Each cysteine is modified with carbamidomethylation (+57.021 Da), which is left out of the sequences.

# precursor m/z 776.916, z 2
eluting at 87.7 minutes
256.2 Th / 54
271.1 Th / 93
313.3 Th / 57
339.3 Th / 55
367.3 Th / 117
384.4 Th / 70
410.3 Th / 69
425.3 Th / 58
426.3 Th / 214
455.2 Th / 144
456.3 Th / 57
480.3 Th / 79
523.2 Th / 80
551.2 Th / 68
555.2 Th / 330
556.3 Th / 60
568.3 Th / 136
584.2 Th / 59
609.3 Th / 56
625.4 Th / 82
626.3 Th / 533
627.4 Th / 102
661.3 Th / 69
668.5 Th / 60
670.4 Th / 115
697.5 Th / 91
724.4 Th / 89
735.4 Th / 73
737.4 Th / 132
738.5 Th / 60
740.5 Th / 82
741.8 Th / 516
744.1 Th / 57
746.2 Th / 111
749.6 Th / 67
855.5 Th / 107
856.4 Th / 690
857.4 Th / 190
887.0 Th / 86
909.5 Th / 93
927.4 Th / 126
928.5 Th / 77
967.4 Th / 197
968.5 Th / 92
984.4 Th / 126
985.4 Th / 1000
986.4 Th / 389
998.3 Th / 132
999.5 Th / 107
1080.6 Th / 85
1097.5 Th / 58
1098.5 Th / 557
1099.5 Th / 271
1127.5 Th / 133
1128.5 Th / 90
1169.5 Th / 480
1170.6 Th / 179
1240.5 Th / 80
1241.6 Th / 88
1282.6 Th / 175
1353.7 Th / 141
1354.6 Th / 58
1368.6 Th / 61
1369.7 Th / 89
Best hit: AQALAIETEAELQR(+10) (0.99)
PTMs: a heavy SILAC label on R14; Bonds covered: 12 of 13; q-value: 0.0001; From protein: Major vault protein (MVP, Q14764); Residues: 748-761; Organism: Homo sapiens
Interpreted peaks: 271.1 b3, 313.3 y2, 367.3 b4-NH3, 426.3 y3, 455.2 b5, 456.3 b5 13C, 551.2 b6-NH3, 555.2 y4, 556.3 y4 13C, 568.3 b6, 609.3 y5-NH3, 626.3 y5, 627.4 y5 13C, 668.5 y12-H2O++, 741.8 y13++, 856.4 y7, 857.4 y7 13C, 909.5 b9-H2O, 927.4 b9, 928.5 b9 13C, 967.4 y8-H2O, 968.5 y8-H2O 13C, 985.4 y8, 986.4 y8 13C, 998.3 b10, 999.5 b10 13C, 1080.6 y9-H2O, 1098.5 y9, 1099.5 y9 13C, 1127.5 b11, 1128.5 b11 13C, 1169.5 y10, 1170.6 y10 13C, 1240.5 b12, 1282.6 y11, 1353.7 y12, 1354.6 y12 13C, 1368.6 b13

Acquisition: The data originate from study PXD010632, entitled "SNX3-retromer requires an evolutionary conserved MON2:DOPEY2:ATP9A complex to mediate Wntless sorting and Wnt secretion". This sample is of Homo sapiens origin. Sample details: strain: RPE-1; material: cell lysate; extract: GFP nanotrap immunoprecipitation; silac channels: GFP (light), GFP-SNX3 (medium), GFP-SNX12 (heavy). The digesting enzyme was trypsin. The peptide ions were fragmented by CID; the mass spectrometer was LTQ Orbitrap Velos. Fragments were measured at unit resolution, so match them within 0.5 m/z.